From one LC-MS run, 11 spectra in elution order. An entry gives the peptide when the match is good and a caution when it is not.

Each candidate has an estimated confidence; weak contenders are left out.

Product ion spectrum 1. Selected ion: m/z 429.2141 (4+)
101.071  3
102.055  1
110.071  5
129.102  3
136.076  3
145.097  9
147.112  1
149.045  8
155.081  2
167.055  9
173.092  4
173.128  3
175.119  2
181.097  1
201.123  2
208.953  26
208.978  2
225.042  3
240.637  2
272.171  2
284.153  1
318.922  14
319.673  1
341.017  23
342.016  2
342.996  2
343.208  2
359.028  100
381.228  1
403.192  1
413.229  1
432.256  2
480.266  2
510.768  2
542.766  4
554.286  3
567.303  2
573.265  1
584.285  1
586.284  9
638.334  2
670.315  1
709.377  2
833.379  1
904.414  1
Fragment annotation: imm E 102.055, imm H 110.071, imm Y 136.076, a2 145.097, b2-H2O 155.081, b2 173.092, y1 175.119, y4++ 240.637, y2 272.171, y5++ 284.153, y6++ 319.673, y3 343.208, y4 480.266, y10++ 542.766, y5 567.303, y6 638.334, y7 709.377
Interpretation: TATAERDPYAASHAPR
Confidence in the match: 99%
Precursor mass error: +2.5 ppm
Matched intensity: 17%
Cleavages seen: 9 of 15

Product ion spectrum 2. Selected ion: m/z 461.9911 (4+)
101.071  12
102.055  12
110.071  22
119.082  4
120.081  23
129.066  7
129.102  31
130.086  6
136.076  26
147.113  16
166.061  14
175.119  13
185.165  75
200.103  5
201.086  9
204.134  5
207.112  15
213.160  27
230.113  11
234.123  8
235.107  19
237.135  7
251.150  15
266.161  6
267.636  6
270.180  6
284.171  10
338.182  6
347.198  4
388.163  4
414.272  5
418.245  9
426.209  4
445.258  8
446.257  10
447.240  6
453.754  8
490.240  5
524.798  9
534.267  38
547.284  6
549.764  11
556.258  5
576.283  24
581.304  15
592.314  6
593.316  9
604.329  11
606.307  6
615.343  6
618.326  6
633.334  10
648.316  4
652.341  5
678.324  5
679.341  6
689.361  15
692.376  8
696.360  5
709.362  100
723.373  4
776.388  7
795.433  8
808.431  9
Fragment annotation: imm E 102.055, imm H 110.071, y1-H2O 129.102, y1-NH3 130.086, imm Y 136.076, y1 147.113, b2 251.150, y2-H2O 266.161, y4++ 267.636, y2 284.171, b3 338.182, internal SYH 388.163, y4 534.267, b9++ 549.764, b10++ 606.307, y5 633.334, b6 678.324
Interpretation: IHSPNEKYELVSYHK at M+1
Confidence in the match: 99%
Matched intensity: 28%
Cleavages seen: 8 of 14

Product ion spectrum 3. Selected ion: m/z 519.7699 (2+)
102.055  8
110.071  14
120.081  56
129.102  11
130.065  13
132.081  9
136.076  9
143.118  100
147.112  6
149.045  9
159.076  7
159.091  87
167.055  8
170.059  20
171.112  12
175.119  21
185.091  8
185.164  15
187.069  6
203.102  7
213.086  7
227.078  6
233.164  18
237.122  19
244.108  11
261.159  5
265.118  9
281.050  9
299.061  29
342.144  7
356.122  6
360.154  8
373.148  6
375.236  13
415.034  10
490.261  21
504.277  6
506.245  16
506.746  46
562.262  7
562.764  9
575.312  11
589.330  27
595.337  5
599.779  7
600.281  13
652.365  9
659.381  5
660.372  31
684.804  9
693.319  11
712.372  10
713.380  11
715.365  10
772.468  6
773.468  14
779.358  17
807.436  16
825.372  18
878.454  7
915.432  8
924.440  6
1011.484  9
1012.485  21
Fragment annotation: a1 102.055, imm F 120.081, y1 175.119, a2 203.102, b2-H2O 213.086, y4-NH3++ 237.122, b3-H2O 360.154, y3 375.236, y4 490.261, y5 589.330, y6 660.372, y7 807.436
Interpretation: ETFAVDTVR at M+1
Confidence in the match: 99%
Matched intensity: 24%
Cleavages seen: 6 of 8

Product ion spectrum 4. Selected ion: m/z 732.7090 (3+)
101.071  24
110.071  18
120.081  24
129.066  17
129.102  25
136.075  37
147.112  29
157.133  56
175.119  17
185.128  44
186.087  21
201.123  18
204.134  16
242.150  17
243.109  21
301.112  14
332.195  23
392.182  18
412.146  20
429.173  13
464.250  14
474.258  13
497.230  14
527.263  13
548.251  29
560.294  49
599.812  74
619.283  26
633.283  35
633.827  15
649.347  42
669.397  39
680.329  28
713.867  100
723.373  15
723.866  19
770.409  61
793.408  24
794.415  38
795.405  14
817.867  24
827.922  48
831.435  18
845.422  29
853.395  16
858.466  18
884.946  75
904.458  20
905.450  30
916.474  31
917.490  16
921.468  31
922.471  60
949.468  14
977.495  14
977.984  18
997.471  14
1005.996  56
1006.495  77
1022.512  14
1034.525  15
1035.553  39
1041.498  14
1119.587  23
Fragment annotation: imm Q 101.071, a2 157.133, y1 175.119, b2 185.128, internal AGG 186.087, b3 242.150, internal GGQ 243.109, y11++ 599.812, y12++ 649.347, y13++ 713.867, y14++ 770.409, b16-NH3++ 795.405, y15++ 827.922, y16++ 884.946, y19-NH3++ 997.471, y19++ 1005.996, y19++ M+1 1006.495
Interpretation: LAGGQNDIEVPAVERGDEIGR at M+1
Confidence in the match: 98%
Matched intensity: 41%
Cleavages seen: 9 of 20

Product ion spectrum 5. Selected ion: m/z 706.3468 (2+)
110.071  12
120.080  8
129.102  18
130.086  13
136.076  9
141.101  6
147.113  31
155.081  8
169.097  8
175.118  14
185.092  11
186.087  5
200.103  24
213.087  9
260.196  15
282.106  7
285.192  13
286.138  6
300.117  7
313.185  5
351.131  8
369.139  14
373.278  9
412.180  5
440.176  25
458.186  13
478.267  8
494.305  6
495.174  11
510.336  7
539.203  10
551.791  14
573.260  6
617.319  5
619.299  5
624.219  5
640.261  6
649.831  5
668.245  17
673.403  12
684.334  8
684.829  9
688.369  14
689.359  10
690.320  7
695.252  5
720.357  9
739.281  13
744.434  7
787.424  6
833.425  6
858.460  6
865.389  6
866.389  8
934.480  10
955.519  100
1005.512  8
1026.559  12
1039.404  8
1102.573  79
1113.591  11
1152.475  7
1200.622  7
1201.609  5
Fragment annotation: imm H 110.071, y1-H2O 129.102, y1-NH3 130.086, imm Y 136.076, y1 147.113, b2 186.087, y2 260.196, y3 373.278, y4 510.336, b5 539.203, b6 668.245, y5 673.403, b7 739.281, y6 744.434, b9 1039.404, b10 1152.475
Interpretation: ANLTDEAYHLIK + an aluminium ion in place of three protons (+23.958 Da) (site open)
Confidence in the match: 90%

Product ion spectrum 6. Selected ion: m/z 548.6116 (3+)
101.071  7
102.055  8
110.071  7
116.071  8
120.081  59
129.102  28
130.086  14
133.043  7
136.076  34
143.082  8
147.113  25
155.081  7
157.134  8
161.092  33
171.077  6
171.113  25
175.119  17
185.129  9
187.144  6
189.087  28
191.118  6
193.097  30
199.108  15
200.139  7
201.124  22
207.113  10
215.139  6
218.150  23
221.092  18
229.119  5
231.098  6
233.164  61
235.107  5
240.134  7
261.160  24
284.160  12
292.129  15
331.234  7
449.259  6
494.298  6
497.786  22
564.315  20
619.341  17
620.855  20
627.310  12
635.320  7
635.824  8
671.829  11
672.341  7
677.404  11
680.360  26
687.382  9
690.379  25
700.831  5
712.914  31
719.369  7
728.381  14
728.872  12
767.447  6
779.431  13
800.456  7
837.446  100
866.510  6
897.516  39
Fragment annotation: nothing assigned
Interpretation: no confident match

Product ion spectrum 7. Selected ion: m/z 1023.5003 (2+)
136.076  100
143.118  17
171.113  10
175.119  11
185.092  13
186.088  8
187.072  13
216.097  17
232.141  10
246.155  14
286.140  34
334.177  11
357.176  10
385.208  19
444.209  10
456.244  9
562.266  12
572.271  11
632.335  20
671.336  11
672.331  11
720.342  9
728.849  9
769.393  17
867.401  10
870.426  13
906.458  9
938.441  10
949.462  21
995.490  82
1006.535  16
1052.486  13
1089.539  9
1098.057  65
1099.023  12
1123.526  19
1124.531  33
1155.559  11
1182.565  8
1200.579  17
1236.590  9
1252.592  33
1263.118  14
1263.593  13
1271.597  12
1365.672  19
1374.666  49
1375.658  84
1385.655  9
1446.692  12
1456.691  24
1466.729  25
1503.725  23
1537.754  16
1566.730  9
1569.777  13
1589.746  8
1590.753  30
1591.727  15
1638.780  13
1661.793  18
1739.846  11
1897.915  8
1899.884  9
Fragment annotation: y1 175.119, b2 187.072, y2 232.141, b3 286.140, b4 385.208, b5 456.244, b8 671.336, y6 720.342, y12 1374.666, y12 M+1 1375.658, y15 1589.746, y15 M+1 1590.753
Interpretation: GEVVASGAPEDVLTEDMIGR at M+1
Confidence in the match: 90%
Matched intensity: 23%
Cleavages seen: 8 of 19
Organism: Rhizobium johnstonii

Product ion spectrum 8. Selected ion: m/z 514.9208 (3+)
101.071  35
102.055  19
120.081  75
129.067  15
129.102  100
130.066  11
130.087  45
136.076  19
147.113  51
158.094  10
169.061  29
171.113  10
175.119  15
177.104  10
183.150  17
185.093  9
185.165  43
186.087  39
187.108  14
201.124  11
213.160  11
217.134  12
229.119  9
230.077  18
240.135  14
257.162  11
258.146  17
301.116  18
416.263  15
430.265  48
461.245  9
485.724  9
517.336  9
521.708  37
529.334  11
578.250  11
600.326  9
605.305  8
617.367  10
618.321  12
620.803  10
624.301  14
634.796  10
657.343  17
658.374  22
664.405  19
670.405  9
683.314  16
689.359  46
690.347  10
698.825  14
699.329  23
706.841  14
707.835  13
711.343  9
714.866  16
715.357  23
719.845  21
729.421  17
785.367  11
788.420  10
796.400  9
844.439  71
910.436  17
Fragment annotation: imm Q 101.071, y1-H2O 129.102, y1-NH3 130.087, imm Y 136.076, y1 147.113, b2 230.077, y2-H2O 257.162, y2-NH3 258.146, y8-NH3++ 485.724, y10++ 600.326, y11++ 657.343, y6 711.343, y12++ 714.866
Interpretation: NDNIVYIGDLIQK and a calcium ion in place of two protons (+37.947 Da), position not fixed by the fragments
Confidence in the match: 40%

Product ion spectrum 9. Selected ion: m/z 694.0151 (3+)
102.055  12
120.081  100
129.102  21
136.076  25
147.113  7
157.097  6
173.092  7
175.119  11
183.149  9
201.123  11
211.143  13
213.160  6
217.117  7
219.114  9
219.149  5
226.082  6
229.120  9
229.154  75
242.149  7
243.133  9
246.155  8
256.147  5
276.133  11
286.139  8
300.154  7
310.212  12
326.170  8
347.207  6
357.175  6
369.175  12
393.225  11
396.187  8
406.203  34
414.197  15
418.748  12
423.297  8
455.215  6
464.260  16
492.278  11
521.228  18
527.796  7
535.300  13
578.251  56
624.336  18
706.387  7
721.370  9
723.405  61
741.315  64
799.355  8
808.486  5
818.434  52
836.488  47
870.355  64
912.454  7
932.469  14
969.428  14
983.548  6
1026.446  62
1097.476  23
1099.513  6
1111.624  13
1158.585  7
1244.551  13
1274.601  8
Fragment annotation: imm E 102.055, imm F 120.081, internal GV-CO 129.102, imm Y 136.076, internal GV 157.097, y1 175.119, internal PL-CO 183.149, internal VE-CO 201.123, internal PL 211.143, internal LV 213.160, internal FA 219.114, internal VE 229.120, internal FAG 276.133, internal EGV 286.139, internal VPL 310.212, internal AGVE 357.175, b4-H2O 396.187, y4 406.203, b4 414.197, internal PLVI 423.297, y5 521.228, y6 578.251, b6 624.336, b7 723.405, y7 741.315, a8 808.486, b8 836.488, y8 870.355, y9 969.428, b9 983.548, y10 1026.446, y11 1097.476, b11 1111.624, y12 1244.551
Interpretation: QEGVPLVIFAGVEYGN[+0.9840]GSSR
Confidence in the match: 99%
Precursor mass error: -1.8 ppm
Matched intensity: 69%
Cleavages seen: 13 of 19

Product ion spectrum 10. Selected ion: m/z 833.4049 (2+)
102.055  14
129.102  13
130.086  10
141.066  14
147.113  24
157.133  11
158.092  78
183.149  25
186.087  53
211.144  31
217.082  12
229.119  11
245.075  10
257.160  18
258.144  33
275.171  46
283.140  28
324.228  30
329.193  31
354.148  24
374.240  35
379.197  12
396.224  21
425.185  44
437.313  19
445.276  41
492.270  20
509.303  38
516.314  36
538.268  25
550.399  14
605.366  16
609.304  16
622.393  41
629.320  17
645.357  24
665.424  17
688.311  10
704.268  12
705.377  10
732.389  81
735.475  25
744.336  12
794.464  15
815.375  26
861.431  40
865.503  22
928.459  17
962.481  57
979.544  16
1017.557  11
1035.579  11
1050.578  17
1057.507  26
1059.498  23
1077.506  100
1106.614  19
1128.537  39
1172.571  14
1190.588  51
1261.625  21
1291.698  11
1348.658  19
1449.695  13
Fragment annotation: imm E 102.055, y1-NH3 158.092, y3 329.193, b3 354.148, b4 425.185, b5 538.268, b6 609.304, y5 629.320, y6 744.336, y7 815.375, y8 928.459, y9 1057.507, y10 1128.537
Interpretation: C[+39.9949]LPALAEIADHYPGR
Confidence in the match: 65%

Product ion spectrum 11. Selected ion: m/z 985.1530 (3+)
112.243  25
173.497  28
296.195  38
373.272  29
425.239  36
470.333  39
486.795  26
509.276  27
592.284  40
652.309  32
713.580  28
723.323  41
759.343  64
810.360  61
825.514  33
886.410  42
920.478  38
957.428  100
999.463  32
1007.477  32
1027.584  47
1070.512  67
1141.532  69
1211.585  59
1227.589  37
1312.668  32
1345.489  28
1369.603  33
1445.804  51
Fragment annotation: y6 592.284, y7 723.323, y8 810.360, y9 957.428, b9 999.463, y10 1070.512
Interpretation: IPQSEELDSLNAATATGIALFSMASAMGR at M+1
Confidence in the match: 80%
Alternatives: IPQSEELDSLN[+0.9840]AATATGIALFSMASAMGR [10%]

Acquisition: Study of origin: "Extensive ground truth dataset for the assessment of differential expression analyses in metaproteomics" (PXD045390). Proteins were proteolysed with trypsin. The peptide ions were fragmented by HCD; the mass spectrometer was Orbitrap Exploris 480.